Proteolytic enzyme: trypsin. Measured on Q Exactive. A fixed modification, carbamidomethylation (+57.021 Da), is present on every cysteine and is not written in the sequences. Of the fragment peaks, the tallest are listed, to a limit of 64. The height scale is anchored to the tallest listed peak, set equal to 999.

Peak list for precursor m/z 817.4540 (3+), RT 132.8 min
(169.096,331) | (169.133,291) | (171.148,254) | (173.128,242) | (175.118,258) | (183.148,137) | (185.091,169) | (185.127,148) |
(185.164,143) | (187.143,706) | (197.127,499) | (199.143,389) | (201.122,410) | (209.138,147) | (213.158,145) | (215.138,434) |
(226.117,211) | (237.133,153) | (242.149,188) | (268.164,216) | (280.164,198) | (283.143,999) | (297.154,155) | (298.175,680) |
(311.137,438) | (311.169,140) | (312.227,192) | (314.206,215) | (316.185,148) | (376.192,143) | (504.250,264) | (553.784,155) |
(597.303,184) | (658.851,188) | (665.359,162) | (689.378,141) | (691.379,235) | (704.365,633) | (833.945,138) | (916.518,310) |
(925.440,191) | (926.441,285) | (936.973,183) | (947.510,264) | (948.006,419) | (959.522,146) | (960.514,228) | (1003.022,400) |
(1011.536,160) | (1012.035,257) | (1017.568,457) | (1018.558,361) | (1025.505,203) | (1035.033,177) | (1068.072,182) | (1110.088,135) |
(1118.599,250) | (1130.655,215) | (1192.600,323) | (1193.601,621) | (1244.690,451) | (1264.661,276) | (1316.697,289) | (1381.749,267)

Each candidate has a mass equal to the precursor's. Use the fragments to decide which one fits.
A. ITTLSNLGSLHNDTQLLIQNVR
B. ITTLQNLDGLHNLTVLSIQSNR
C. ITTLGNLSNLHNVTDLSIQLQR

Candidate B, ITTLQNLDGLHNLTVLSIQSNR. Totals of matched b and y ions: 6 for A, 17 for B and 7 for C.

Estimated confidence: 99%
Fragment assignments: {"TV-CO internal": 173.128, "y1+": 175.118, "VL-CO internal": 185.164, "a2+": 187.143, "b2-H2O+": 197.127, "TV internal": 201.122, "VL internal": 213.158, "b2+": 215.138, "LQ internal": 242.149, "b3-H2O+": 298.175, "LTV internal": 314.206, "b3+": 316.185, "y3+": 376.192, "y4+": 504.250, "y12++": 691.379, "y6+": 704.365, "y15++": 833.945, "y8+": 916.518, "y17++": 947.510, "y17++ 13C": 948.006, "y18-NH3++": 1003.022, "y18++": 1011.536, "y18++ 13C": 1012.035, "y9+": 1017.568, "y19++": 1068.072, "y20-NH3++": 1110.088, "y20++": 1118.599, "y10+": 1130.655, "y11+": 1244.690, "y12+": 1381.749}